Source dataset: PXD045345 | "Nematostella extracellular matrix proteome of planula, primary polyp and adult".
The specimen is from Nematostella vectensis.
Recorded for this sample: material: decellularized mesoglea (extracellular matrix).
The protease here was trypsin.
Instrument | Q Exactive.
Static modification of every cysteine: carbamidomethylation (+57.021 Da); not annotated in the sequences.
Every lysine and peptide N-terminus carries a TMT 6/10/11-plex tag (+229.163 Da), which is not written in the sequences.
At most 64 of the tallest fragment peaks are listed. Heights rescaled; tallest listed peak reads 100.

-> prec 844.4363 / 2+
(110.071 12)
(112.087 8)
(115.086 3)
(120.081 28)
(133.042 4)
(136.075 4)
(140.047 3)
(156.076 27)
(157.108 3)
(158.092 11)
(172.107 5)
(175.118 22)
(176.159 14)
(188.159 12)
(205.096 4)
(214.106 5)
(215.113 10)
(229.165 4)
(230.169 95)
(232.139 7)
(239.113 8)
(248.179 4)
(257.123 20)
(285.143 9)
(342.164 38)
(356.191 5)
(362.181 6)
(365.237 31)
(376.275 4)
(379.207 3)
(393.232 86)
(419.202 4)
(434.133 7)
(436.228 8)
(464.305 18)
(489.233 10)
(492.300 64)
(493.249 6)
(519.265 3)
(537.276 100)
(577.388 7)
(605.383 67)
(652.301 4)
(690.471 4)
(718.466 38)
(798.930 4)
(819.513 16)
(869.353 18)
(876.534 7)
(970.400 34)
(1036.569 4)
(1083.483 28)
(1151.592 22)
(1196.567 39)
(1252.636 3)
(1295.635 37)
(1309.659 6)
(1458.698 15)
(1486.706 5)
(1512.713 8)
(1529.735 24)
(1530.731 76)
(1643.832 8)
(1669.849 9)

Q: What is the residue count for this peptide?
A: Its length is 13 residues.

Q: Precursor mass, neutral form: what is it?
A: 1686.858 Da; that is (m/z − 1.00728) times 2.

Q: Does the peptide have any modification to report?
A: None.

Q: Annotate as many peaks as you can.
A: 537.276 y5, 230.169 whole tag, 393.232 b1, 605.383 b3, 492.300 b2, 1196.567 y11, 718.466 b4, 1295.635 y12, 970.400 y9, 365.237 a1, 1083.483 y10, 120.081 F immonium, 175.118 y1, 1151.592 b8, 464.305 a2, 869.353 y8, 819.513 b5, 158.092 y1-NH3, 215.113 y2-NH3, 112.087 R-NH3 immonium, 436.228 y4, 577.388 a3, 434.133 internal TGCD, 876.534 b6, 232.139 y2, 1309.659 b10, 362.181 y3-NH3, 652.301 y6, 1036.569 b7, 690.471 a4, 133.042 C(cam) immonium, 136.075 Y immonium, 419.202 y4-NH3, 205.096 internal GF, 1252.636 b9, 519.265 y5-H2O, 157.108 y1-H2O, 379.207 y3

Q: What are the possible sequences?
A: YVLITGCDTGFGR, probability 0.99

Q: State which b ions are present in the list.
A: b1, b2, b3, b4, b5, b6, b7, b8, b9 and b10.

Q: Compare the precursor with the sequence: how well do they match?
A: The calculated m/z comes out at 844.4374, for an error of -1.3 ppm.